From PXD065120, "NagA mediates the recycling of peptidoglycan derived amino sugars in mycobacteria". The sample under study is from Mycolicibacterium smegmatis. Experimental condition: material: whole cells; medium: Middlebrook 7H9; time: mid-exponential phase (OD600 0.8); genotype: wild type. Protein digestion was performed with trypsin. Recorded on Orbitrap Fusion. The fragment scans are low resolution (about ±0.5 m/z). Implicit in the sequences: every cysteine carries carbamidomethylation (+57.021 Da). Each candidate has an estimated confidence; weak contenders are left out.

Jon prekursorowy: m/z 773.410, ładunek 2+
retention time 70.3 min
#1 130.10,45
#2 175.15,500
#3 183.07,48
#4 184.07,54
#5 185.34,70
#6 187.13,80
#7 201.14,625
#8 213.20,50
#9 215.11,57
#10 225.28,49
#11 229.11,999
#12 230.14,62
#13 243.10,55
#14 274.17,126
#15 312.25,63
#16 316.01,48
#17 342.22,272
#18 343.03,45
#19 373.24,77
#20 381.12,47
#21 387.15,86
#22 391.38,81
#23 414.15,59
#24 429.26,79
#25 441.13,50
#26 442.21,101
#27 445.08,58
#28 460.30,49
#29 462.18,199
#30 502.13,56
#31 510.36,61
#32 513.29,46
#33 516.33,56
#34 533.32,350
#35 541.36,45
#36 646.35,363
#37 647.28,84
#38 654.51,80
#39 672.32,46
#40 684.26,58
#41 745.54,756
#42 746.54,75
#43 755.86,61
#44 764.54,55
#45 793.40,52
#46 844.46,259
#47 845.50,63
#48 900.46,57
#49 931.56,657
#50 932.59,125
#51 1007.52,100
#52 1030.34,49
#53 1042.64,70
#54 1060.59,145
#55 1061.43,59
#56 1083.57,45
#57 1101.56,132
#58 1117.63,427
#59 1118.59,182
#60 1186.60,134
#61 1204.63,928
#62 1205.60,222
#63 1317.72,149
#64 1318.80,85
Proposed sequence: VEISGESVVLAATDR (99%)
Mods: none
Elemental formula: C65H112N18O25
Calculated monoisotopic mass: 1544.8046 Da
Intensity explained: 79%
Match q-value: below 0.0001
Organism: Mycolicibacterium smegmatis
Order not fixed by the main ion series: V1-E2, T13-D14
Assigned peaks: 175.15 (y1) | 201.14 (a2) | 229.11 (b2) | 342.22 (b3) | 391.38 (y3) | 429.26 (b4) | 462.18 (y4) | 516.33 (y5-NH3) | 533.32 (y5) | 646.35 (y6) | 647.28 (y6 isotope) | 684.26 (b7-H2O) | 745.54 (y7) | 746.54 (y7 isotope) | 764.54 (parent-H2O++) | 844.46 (y8) | 845.50 (y8 isotope) | 900.46 (b9) | 931.56 (y9) | 932.59 (y9 isotope) | 1042.64 (y10-H2O) | 1060.59 (y10) | 1061.43 (y10 isotope) | 1117.63 (y11) | 1118.59 (y11 isotope) | 1186.60 (y12-H2O) | 1204.63 (y12) | 1205.60 (y12 isotope) | 1317.72 (y13) | 1318.80 (y13 isotope)